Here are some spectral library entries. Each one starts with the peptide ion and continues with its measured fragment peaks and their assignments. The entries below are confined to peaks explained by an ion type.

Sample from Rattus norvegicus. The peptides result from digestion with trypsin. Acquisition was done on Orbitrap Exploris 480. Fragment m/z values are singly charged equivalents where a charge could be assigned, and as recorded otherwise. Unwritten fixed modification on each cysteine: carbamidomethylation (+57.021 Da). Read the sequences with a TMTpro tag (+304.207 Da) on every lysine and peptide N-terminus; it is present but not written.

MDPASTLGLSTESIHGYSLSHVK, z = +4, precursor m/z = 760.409
• 110.071: 30 = immonium H
• 258.834: 4 = y4³⁺
• 451.319: 65 = y1
• 550.387: 22 = y2
• 551.280: 100 = b2
• 616.997: 6 = y14³⁺
• 648.332: 38 = b3
• 687.446: 10 = y3
• 719.370: 27 = b4
• 766.432: 11 = y11²⁺
• 774.477: 17 = y4
• 788.391: 30 = b5-H2O
• 830.952: 8 = y12²⁺
• 881.475: 13 = y13²⁺
• 889.438: 46 = b6-H2O
• 907.452: 18 = b6
• 981.529: 9 = y15²⁺
• 1077.554: 14 = b8
• 1194.677: 44 = y8
• 1331.737: 55 = y9
• 1848.974: 43 = y14
• 2019.076: 39 = y16
Confidence in the match: firm, 99%